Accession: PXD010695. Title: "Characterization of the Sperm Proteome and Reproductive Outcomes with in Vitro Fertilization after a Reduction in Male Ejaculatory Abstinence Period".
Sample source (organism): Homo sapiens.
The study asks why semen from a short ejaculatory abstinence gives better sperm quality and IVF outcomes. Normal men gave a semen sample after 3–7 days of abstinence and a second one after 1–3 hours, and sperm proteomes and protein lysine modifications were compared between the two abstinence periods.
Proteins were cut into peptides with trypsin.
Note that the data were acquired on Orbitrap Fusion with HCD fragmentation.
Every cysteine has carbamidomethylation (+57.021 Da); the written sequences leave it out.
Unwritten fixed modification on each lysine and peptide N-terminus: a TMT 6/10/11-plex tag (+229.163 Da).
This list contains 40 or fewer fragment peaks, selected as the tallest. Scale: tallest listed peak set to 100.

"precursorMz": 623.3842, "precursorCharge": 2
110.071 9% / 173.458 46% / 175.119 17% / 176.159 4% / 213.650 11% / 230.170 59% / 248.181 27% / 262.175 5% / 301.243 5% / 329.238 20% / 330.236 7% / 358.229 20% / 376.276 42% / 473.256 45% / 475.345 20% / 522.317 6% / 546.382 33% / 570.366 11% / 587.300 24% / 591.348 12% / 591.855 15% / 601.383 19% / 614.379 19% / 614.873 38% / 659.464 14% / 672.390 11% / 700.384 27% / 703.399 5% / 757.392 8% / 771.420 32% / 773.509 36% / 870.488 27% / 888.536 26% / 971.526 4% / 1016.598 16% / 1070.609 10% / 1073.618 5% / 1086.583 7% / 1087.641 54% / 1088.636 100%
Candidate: QDNIAVK
Match confidence: almost certain
Other possibilities: none
PTMs: only the fixed ones
Formula: C49[13C]8H98N12[15N]2O16
Precursor error: +3.5 ppm
Intensity explained: 54%
From protein: AP-3 complex subunit delta-1 (AP3D1, O14617)
Protein positions: 49-55
Taxon: Homo sapiens
Observed mass: 1244.754 Da
Order taken from the database: none
What each peak is: 230.170 (cleaved tag), 473.256 (b2), 376.276 (y1), 614.873 (precursor-17^2), 773.509 (y5), 546.382 (y3), 771.420 (b5), 870.488 (b6), 700.384 (b4), 888.536 (y6), 587.300 (b3), 358.229 (b1), 475.345 (y2), 614.379 (precursor-18^2), 659.464 (y4), 672.390 (a4), 330.236 (y4^2)